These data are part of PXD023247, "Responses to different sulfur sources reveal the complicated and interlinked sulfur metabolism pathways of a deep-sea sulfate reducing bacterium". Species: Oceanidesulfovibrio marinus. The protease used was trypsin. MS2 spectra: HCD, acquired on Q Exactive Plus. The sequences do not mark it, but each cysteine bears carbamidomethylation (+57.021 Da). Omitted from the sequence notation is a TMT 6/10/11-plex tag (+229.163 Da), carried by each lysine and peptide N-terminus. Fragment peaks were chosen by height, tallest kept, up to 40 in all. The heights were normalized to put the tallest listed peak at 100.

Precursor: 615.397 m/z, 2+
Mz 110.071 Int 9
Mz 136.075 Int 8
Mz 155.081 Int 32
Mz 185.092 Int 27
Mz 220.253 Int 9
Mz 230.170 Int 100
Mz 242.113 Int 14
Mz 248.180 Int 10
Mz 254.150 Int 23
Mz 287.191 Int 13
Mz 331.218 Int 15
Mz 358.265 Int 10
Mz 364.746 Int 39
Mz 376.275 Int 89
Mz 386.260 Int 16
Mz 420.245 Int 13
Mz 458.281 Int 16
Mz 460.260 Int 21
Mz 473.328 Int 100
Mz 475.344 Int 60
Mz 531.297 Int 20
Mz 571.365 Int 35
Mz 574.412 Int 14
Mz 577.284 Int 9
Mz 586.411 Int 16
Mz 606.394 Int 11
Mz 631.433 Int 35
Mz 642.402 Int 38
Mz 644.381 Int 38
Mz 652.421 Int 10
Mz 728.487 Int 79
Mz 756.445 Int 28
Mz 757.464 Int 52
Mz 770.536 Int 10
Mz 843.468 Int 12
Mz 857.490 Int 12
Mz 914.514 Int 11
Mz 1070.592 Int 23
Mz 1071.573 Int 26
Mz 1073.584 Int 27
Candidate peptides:
1) TEALLPK - firm, 99%
Modified residues: only the fixed ones
Elemental formula: C51[13C]8H102N10[15N]2O15
Explained intensity: 43%
Bonds covered: 6 of 6
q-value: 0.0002
Organism: Oceanidesulfovibrio marinus
Observed mass: 1228.779 Da
Order taken from the database: none
What each peak is: 230.170 whole tag, 331.218 b1, 358.265 y1-H2O, 376.275 y1, 460.260 b2, 473.328 y2, 531.297 b3, 586.411 y3, 606.394 precursor-H2O++, 644.381 b4, 757.464 b5, 770.536 y5
Probable co-eluting peptide: EVLANTGTTPGVVK, charge 3, m/z 615.37; its peaks: 458.281 b2, 475.344 y2, 571.365 b3, 574.412 y3, 631.433 y4, 642.402 b4, 728.487 y5, 756.445 b5, 857.490 b6, 914.514 b7